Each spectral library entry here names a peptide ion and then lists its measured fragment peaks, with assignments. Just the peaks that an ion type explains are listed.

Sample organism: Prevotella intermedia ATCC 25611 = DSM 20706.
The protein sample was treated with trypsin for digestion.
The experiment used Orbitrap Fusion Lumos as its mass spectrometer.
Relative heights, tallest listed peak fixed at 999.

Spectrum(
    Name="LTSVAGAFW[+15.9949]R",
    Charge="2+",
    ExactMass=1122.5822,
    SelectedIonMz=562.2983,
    mz=[86.096, 120.080, 159.113, 171.113, 175.119, 187.108, 187.144, 197.128, 215.139, 258.145, 270.145, 284.161, 288.154, 302.170, 359.183, 377.194, 383.229, 524.262, 595.299, 652.321, 723.358, 822.427, 891.450, 909.459, 1010.507],
    i=[407, 129, 172, 57, 181, 70, 441, 185, 260, 53, 73, 350, 44, 42, 581, 75, 82, 78, 70, 607, 999, 245, 59, 994, 243],
    ann=["immonium L/I", "immonium F", "int SV-CO", "int VA", "y1", "int SV", "a2", "b2-H2O", "b2", "int SVA", "int TSV-H2O", "b3-H2O", "int TSV", "b3", "y2-H2O", "y2", "b4-H2O", "y3", "y4", "y5", "y6", "y7", "y8-H2O", "y8", "y9"]
)
Est. probability: 90%